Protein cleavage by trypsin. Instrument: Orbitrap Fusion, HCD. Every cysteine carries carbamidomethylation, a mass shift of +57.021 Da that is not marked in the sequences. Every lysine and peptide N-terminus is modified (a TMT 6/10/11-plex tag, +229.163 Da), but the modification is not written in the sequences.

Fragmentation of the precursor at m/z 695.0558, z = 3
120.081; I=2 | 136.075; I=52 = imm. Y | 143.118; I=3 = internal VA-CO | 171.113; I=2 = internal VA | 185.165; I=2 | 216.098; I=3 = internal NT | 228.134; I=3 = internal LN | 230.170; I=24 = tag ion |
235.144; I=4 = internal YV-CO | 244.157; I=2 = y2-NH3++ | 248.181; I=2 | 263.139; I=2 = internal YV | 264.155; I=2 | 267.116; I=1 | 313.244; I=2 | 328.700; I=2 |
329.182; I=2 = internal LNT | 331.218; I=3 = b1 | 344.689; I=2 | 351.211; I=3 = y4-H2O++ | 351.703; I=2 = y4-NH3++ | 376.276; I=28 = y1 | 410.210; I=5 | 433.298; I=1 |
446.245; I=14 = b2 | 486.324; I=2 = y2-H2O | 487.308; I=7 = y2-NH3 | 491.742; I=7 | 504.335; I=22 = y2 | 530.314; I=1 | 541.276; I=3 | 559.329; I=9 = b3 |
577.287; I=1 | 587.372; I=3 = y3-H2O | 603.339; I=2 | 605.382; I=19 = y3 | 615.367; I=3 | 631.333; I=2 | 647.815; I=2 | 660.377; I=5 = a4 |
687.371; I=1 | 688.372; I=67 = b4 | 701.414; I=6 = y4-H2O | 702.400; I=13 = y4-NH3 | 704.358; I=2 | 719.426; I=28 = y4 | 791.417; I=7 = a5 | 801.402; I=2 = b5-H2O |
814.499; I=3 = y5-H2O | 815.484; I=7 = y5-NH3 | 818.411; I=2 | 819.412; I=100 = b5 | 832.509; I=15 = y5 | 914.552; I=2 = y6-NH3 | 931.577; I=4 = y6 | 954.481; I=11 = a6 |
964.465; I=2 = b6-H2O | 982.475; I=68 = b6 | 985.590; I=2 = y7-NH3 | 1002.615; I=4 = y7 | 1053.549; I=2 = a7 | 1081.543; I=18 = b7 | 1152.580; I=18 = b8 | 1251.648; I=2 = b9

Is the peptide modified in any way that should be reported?
Negative.

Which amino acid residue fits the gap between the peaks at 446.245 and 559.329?
For a gap of 113.084, the match is leucine or isoleucine (L/I), with residue mass 113.084.

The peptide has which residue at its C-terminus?
Lysine (K).

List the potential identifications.
1. TDLEMYVAVLNTQK (very strong)

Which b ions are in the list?
b1, b2, b3, b4, b5, b6, b7, b8 and b9.

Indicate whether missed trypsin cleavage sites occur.
Missed cleavages: none.

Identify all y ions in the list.
y1, y2, y3, y4, y5, y6 and y7.

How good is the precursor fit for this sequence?
A theoretical m/z of 695.0552 puts the error at +0.9 ppm.